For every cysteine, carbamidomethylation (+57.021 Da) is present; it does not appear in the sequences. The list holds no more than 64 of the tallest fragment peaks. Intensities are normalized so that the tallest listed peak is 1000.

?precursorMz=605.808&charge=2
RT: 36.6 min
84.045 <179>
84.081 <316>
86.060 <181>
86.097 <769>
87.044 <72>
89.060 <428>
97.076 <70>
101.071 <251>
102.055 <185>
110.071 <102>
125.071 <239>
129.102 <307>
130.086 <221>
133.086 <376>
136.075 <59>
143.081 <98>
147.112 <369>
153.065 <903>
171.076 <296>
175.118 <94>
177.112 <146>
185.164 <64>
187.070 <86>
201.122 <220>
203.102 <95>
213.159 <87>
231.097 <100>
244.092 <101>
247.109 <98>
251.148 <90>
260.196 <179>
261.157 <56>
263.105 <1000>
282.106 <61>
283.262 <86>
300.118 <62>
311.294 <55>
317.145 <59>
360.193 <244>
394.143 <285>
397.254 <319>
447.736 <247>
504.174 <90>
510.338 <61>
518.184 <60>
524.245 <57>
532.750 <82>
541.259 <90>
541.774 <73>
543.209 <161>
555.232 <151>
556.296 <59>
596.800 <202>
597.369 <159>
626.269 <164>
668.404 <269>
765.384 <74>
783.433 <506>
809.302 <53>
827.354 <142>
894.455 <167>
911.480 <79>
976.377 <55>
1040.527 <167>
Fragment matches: y1 +K (147.112), y2 +L (260.196), y3 +H (397.254), y4 +I (510.338), y5 +S (597.369), y6 +A (668.404), y7 +D (783.433), y9 +EQ (1040.527), b2 +[+42.0106]-AG (171.076), b3 +E (300.118), b10^2 (532.750), y1-H2O (129.102), y1-NH3 (130.086), y8-NH3^2 (447.736), b2-H2O (153.065), b3-H2O (282.106), a1 (86.060), a2 (143.081), parent-H2O^2 (596.800), internal GE (187.070), internal SI (201.122), internal QD (244.092), internal IH (251.148), imm. E-H2O (84.045), imm. K-NH3 (84.081), imm. L/I (86.097), imm. Q (101.071), imm. E (102.055), imm. H (110.071)
Possible peptides:
1. [+42.0106]-AGEQDASIHLK - favoured
Observed mass: 1209.601 Da

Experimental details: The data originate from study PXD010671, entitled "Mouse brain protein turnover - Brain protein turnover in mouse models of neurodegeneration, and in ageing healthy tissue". Sampled organism(s): Mus musculus. Recorded for this sample: medium: heavy lysine (13C6-lysine) diet. The peptides come from proteins digested with trypsin. Instrument: Q Exactive; fragmentation: HCD.